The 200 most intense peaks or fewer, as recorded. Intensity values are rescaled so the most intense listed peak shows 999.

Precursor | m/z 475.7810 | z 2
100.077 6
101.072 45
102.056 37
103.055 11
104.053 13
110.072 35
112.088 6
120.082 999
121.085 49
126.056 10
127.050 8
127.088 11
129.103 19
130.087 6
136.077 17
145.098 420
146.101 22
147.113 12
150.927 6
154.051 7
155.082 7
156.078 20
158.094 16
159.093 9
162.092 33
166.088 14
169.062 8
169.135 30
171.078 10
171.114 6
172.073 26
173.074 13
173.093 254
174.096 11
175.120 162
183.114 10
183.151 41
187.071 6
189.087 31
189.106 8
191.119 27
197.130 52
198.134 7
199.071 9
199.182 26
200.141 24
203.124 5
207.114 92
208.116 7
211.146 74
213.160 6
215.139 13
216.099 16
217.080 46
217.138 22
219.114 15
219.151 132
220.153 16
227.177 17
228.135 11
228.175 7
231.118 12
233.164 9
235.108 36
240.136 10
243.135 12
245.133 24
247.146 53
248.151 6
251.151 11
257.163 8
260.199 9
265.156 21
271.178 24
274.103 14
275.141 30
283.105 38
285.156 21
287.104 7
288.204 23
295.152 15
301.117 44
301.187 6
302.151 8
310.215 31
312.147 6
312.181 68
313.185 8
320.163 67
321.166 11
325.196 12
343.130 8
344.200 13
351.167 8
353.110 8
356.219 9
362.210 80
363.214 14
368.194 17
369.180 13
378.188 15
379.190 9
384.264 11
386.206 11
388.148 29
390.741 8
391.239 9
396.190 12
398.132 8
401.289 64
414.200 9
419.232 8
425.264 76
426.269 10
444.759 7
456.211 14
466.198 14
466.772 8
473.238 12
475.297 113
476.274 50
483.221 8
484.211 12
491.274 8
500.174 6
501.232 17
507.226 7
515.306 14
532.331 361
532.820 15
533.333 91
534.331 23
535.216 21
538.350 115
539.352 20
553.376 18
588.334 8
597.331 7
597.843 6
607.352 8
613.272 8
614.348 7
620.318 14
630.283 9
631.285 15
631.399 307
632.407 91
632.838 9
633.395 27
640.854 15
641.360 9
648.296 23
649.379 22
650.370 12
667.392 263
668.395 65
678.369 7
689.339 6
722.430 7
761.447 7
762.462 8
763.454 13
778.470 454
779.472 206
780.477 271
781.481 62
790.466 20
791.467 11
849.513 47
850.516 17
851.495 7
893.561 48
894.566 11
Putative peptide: TAFVMLLR
ID confidence: confident, 99%
Mass error: +5.8 ppm; Bonds covered: 7 of 7; Taxon: Homo sapiens; Stretches of unproven order: none
Assignments:
- 175.120: y1
- 288.204: y2
- 401.289: y3
- 532.331: y4
- 631.399: y5
- 778.470: y6
- 849.513: y7
- 173.093: b2
- 320.163: b3
- 419.232: b4
- 158.094: y1-NH3
- 271.178: y2-NH3
- 384.264: y3-NH3
- 515.306: y4-NH3
- 761.447: y6-NH3
- 155.082: b2-H2O
- 302.151: b3-H2O
- 145.098: a2
- 391.239: a4
- 466.772: precursor-H2O++
- 191.119: int AF-CO
- 199.182: int LL-CO
- 203.124: int VM-CO
- 217.138: int ML-CO
- 219.114: int AF
- 219.151: int FV-CO
- 227.177: int LL
- 231.118: int VM
- 245.133: int ML
- 247.146: int FV
- 344.200: int VML
- 378.188: int FVM
- 491.274: int FVML
- 104.053: imm M
- 112.088: imm R-NH3
- 120.082: imm F
- 121.085: imm F M+1
- 146.101: a2 M+1
- 174.096: b2 M+1
- 220.153: int FV-CO M+1
- 248.151: int FV M+1
- 321.166: b3 M+1
- 533.333: y4 M+1
- 632.407: y5 M+1
- 779.472: y6 M+1
- 850.516: y7 M+1
Likely interfering peptide: FSEGNILELLHR [z=3] - b2 235.108, y2 312.181, y3 425.264, b5 535.216, y4 538.350, y5 667.392, y6 780.477, y7 893.561

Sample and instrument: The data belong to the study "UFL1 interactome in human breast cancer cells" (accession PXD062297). The sample derives from Homo sapiens. Proteins were proteolysed with trypsin. Instrument: Q Exactive; fragmentation: HCD.